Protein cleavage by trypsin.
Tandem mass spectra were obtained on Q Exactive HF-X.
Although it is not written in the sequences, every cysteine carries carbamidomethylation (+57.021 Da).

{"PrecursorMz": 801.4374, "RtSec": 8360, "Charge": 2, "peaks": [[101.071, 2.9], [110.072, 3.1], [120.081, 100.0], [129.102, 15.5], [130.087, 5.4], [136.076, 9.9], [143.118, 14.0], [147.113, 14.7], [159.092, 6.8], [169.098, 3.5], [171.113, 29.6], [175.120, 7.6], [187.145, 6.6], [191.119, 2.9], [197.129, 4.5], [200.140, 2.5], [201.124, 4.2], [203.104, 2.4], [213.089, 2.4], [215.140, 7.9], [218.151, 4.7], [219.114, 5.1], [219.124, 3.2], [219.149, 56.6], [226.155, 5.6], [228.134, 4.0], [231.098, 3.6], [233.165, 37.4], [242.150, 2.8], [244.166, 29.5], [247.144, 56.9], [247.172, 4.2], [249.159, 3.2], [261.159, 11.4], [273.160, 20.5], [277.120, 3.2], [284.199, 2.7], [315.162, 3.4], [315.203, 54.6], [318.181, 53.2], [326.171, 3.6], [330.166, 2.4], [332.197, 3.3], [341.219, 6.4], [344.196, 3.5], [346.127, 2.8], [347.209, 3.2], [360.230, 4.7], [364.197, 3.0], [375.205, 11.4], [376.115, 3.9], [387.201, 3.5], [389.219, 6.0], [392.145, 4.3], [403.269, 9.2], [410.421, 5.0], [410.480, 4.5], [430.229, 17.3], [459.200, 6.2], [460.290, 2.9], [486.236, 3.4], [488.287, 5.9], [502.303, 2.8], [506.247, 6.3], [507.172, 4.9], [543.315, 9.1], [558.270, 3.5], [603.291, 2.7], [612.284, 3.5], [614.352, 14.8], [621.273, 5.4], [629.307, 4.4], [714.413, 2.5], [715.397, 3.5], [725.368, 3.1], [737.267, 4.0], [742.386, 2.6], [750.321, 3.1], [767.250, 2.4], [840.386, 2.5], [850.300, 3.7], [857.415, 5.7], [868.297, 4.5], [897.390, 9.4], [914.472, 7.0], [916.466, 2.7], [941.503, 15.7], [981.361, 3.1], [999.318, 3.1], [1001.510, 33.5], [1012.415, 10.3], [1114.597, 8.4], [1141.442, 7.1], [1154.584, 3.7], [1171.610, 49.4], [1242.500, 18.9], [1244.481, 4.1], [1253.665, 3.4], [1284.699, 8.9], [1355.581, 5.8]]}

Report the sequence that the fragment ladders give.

The precursor appears at m/z 801.4374 with charge 2+; its neutral mass is 1600.860 Da.

Start at 19.018 (water plus a proton) and follow the y series from the C-terminus:
y1 147.113: +128.095 = K
y2 218.151: +71.038 = A
y3 315.203: +97.052 = P
y4 430.229: +115.026 = D
y5 543.315: +113.086 = L/I
y6 614.352: +71.037 = A
y8 914.472: +300.120 = maybe H + Y, or N + W; order not shown
y9 1001.510: +87.038 = S
y10 1114.597: +113.087 = L/I
y11 1171.610: +57.013 = G
y12 1284.699: +113.089 = L/I
Remaining mass between the last y ion and MH+: 317.17 = unidentified residues

Series: b; read from: N-terminus; start: a proton (1.007):
b2 171.113: +170.106 = maybe A + V, or G + L/I; order not shown
b3 318.181: +147.068 = F
b5 488.287: +170.106 = maybe A + V, or G + L/I; order not shown

These singly charged ions give only part of the sequence: <gap 170.106>FLGLS<gap 300.120>ALDPAK. Leu and Ile weigh the same, so both are written L.

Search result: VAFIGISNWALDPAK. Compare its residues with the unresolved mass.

170.106 = VA (calculated 170.106)
300.120 = NW (calculated 300.122)
Peptide mass: 1600.861 Da (calculated).

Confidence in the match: very high
Fragment assignments:
| m/z | ion |
|---|---|
| 120.081 | imm(F) |
| 129.102 | y(1)-H2O |
| 130.087 | y(1)-NH3 |
| 143.118 | a(2) |
| 147.113 | y(1) |
| 159.092 | imm(W) |
| 169.098 | int. PA |
| 171.113 | b(2) |
| 191.119 | int. AF-CO |
| 200.140 | y(2)-H2O |
| 201.124 | y(2)-NH3 |
| 213.089 | int. DP |
| 218.151 | y(2) |
| 219.114 | int. AF |
| 233.165 | int. FI-CO |
| 261.159 | int. FI |
| 284.199 | int. IGI |
| 315.203 | y(3) |
| 318.181 | b(3) |
| 326.171 | int. LDP |
| 332.197 | int. AFI |
| 389.219 | int. AFIG |
| 430.229 | y(4) |
| 459.200 | int. SNWA |
| 460.290 | a(5) |
| 486.236 | int. WALD |
| 488.287 | b(5) |
| 543.315 | y(5) |
| 614.352 | y(6) |
| 914.472 | y(8) |
| 1001.510 | y(9) |
| 1114.597 | y(10) |
| 1154.584 | y(11)-NH3 |
| 1171.610 | y(11) |
| 1284.699 | y(12) |